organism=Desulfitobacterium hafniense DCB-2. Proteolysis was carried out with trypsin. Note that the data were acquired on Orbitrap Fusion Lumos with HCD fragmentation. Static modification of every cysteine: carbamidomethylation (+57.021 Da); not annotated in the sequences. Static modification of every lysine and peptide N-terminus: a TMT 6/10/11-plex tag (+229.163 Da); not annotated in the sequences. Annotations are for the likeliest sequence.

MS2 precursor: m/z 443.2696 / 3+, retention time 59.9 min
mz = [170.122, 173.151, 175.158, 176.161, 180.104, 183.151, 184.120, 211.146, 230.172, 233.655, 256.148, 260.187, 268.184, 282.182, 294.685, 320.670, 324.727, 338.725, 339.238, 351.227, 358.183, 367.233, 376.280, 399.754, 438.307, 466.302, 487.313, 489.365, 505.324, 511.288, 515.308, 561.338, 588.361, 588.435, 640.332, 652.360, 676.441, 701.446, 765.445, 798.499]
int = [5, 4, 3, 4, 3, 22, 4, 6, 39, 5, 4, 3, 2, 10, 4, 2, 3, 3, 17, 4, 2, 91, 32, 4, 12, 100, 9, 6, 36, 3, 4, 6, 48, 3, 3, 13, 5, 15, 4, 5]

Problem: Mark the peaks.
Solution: 376.280 [y1 +K]; 505.324 [y2 +E]; 652.360 [y3 +M[Oxidation]]; 765.445 [y4 +L]; 367.233 [b1 +H]; 184.120 [b1++]; 466.302 [b2 +V]; 233.655 [b2++]; 282.182 [b3++ +P]; 676.441 [b4 +L]; 338.725 [b4++]; 487.313 [y2-H2O]; 588.361 [y3-CH4SO]; 701.446 [y4-CH4SO]; 798.499 [y5-CH4SO]; 339.238 [a1]; 438.307 [a2]; 183.151 [int PL-CO]; 211.146 [int PL]; 358.183 [int PLM[Oxidation]]; 230.172 [intact tag]

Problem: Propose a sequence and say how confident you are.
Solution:
* HVPLM[Oxidation]EK	almost certain, 99%

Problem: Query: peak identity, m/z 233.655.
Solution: Peak m/z 233.655 -> b2++: the first 2 residues (HV), charge 2+.